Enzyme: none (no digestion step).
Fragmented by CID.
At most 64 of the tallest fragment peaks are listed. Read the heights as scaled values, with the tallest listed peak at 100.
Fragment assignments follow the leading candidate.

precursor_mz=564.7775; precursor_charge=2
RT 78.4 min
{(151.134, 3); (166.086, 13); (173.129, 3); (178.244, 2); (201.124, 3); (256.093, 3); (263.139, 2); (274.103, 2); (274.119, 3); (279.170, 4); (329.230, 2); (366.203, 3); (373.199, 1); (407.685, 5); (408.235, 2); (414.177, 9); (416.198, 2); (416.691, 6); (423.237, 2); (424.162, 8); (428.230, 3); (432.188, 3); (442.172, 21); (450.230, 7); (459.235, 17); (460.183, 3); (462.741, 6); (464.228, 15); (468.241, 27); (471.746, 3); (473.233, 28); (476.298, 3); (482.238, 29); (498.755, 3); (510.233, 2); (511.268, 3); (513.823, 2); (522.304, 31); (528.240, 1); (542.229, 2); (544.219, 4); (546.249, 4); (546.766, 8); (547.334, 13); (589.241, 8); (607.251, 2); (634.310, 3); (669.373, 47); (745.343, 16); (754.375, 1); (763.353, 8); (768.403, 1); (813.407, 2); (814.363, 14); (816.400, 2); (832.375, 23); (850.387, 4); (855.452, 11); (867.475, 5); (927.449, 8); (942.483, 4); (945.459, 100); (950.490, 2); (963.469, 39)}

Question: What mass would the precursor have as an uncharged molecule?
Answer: Neutral mass = 2 × (m/z − 1.00728) = 1127.540 Da.

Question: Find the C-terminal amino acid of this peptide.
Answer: The residue is phenylalanine (F).

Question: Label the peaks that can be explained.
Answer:
166.09,y1 +F
279.17,y2 +L
366.20,y3 +S
522.30,y4 +R
669.37,y5 +F
855.45,y6 +W
428.23,y6²⁺
942.48,y7 +S
471.75,y7²⁺
274.10,b3 +EGS
460.18,b4 +W
607.25,b5 +F
763.35,b6 +R
850.39,b7 +S
963.47,b8 +L
482.24,b8²⁺
462.74,y7-H2O²⁺
256.09,b3-H2O
442.17,b4-H2O
589.24,b5-H2O
745.34,b6-H2O
832.38,b7-H2O
416.69,b7-H2O²⁺
945.46,b8-H2O
473.23,b8-H2O²⁺
432.19,a4
173.13,internal-SL-CO
201.12,internal-SL
274.12,internal-SW

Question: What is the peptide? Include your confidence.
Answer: EGSWFRSLF, probability 0.99